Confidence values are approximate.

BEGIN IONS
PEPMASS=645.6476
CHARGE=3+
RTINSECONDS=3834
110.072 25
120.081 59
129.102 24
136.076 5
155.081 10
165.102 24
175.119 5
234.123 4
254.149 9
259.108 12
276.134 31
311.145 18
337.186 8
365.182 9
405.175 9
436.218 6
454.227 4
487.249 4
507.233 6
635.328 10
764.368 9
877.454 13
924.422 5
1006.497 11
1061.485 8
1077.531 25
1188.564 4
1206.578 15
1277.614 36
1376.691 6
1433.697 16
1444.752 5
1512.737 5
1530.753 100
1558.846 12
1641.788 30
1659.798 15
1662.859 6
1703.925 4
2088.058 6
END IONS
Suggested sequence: FQEPGVAEAELEKNMSR [99%]
Mods: none | Bonds covered: 13 of 16 | Taxon: Mus musculus | Order not fixed by the main ion series: F1-Q2, N14-S16
Ion assignments: 120.08 [imm. F], 155.08 [int(PG)], 175.12 [y1], 254.15 [int(PGV)], 259.11 [b2-NH3], 276.13 [b2], 405.18 [b3], 454.23 [int(PGVAE)], 507.23 [y4], 635.33 [y5], 764.37 [y6], 877.45 [y7], 1006.50 [y8], 1077.53 [y9], 1188.56 [y10-H2O], 1206.58 [y10], 1277.61 [y11], 1376.69 [y12], 1433.70 [y13], 1512.74 [y14-H2O], 1530.75 [y14], 1641.79 [y15-H2O], 1659.80 [y15]

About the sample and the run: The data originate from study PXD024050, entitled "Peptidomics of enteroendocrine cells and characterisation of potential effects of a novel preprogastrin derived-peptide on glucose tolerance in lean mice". The material is from Mus musculus. Sample preparation did not include digestion with a protease. The peptides were measured on Q Exactive.